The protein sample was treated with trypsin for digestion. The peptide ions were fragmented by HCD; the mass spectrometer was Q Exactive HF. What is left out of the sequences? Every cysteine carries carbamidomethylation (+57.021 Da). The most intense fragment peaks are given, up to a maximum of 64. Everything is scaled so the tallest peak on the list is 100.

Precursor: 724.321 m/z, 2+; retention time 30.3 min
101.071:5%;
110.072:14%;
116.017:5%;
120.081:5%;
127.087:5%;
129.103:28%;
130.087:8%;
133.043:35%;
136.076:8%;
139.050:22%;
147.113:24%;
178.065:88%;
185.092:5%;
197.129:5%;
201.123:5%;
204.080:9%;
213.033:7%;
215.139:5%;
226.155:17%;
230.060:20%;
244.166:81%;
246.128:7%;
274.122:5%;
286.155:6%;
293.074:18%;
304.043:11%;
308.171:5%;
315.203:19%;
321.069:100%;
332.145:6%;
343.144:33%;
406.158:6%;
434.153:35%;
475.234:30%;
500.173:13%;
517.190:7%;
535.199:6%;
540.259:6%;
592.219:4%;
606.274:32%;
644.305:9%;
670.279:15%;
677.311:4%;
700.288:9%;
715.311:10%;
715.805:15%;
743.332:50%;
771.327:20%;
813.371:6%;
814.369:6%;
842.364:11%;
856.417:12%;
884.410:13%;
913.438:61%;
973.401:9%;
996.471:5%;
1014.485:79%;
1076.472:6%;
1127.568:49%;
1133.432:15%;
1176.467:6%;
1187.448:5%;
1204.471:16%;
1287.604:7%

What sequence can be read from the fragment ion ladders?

For precursor m/z 724.321 and charge 2+: neutral mass 1446.627 Da.

y ions read from the C-terminal end; the starting point is water plus a proton (19.018):
y1 147.113: +128.095 = K
y2 244.166: +97.053 = P
y3 315.203: +71.037 = A
y4 475.234: +160.031 = C(+57.02)
y5 606.274: +131.040 = M
y6 743.332: +137.058 = H
y7 856.417: +113.085 = L/I
y8 913.438: +57.021 = G
y9 1014.485: +101.047 = T
y10 1127.568: +113.083 = L/I
y11 1287.604: +160.036 = C(+57.02)
Going from the last y ion to the whole peptide (MH+): 160.03 = C(+57.02)

With a proton (1.007) as the starting point, the b ladder from the N-terminus reads:
b2 321.069: +320.062 = perhaps C(+57.02) + C(+57.02)
b3 434.153: +113.084 = L/I
b4 535.199: +101.046 = T
b5 592.219: +57.020 = G
b7 842.364: +250.145 = perhaps H + L/I (order unknown)
b8 973.401: +131.037 = M
b9 1133.432: +160.031 = C(+57.02)
b10 1204.471: +71.039 = A
Remainder from the last b ion to MH+ minus water: 225.15 = perhaps K + P (order unknown)

Peptide: CCLTGLHMCAPK | calculated mass: 1446.624 Da. The mass differences alone cannot distinguish L from I.

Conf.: 99%
Ion assignments: 110.07 H immonium; 129.10 y1-H2O; 130.09 y1-NH3; 133.04 a1; 147.11 y1; 197.13 int LT-H2O; 215.14 int LT; 226.16 y2-H2O; 244.17 y2; 246.13 int CL-CO; 274.12 int CL; 293.07 a2; 308.17 int GLH; 315.20 y3; 321.07 b2; 406.16 a3; 434.15 b3; 475.23 y4; 500.17 int HMCA; 517.19 b4-H2O; 535.20 b4; 592.22 b5; 606.27 y5; 644.31 y11^2+; 715.31 parent-H2O^2+; 715.81 parent-NH3^2+; 743.33 y6; 814.37 a7; 842.36 b7; 856.42 y7; 913.44 y8; 973.40 b8; 996.47 y9-H2O; 1014.49 y9; 1127.57 y10; 1133.43 b9; 1204.47 b10; 1287.60 y11